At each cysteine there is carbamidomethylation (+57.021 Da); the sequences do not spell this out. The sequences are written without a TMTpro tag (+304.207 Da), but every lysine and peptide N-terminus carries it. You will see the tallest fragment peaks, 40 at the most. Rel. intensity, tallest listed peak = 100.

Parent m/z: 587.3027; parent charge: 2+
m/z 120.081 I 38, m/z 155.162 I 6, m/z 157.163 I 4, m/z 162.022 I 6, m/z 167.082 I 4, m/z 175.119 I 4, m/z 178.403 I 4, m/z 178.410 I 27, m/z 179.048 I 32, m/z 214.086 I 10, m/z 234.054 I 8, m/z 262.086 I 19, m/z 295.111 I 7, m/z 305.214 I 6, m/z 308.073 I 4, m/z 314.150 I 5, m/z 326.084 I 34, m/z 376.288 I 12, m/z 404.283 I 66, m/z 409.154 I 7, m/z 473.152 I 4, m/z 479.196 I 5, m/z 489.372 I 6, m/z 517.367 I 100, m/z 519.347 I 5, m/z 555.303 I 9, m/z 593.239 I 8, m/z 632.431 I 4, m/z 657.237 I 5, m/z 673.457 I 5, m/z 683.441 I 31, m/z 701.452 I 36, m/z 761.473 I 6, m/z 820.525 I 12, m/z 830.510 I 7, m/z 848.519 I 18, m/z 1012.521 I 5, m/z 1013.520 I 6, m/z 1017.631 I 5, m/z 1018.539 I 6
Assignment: VIPSFM(ox)C (confidence 99%)
Chemical formula: C46[13C]7H85N9[15N]2O14S2 | Calculated mass: 1172.5894 Da | Error: +1.2 ppm | Matched intensity: 80% | Cleavages seen: 5 of 6 | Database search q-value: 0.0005 | Protein match: Peptidyl-prolyl cis-trans isomerase F, mitochondrial (PPIF, P30405) | Species: Homo sapiens | Measured neutral mass: 1172.591 Da | Peptide ends: one end was not made by the enzyme
Identified fragments:
120.081,imm. F
179.048,y1
262.086,y2-CH4SO
295.111,int FM(ox)
305.214,tag ion
308.073,y2-H2O
326.084,y2
376.288,a1
404.283,b1
409.154,y3-CH4SO
473.152,y3
479.196,int PSFM(ox)
489.372,a2
517.367,b2
555.303,p-CH4SO++
593.239,y5-CH4SO
657.237,y5
673.457,a4
683.441,b4-H2O
701.452,b4
820.525,a5
830.510,b5-H2O
848.519,b5

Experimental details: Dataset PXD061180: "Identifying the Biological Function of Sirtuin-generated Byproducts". Species of origin: Homo sapiens. Conditions of this sample: strain: HCT116; material: cell lysate; extract: soluble fraction after 48-58 °C heat gradient; multiplexed treatments: water control, O-acetyl-ADP-ribose, ADP-ribose, nicotinamide, NAD, AMP (1 mM each). The protein sample was treated with trypsin for digestion. Acquired on Orbitrap Fusion Lumos with HCD.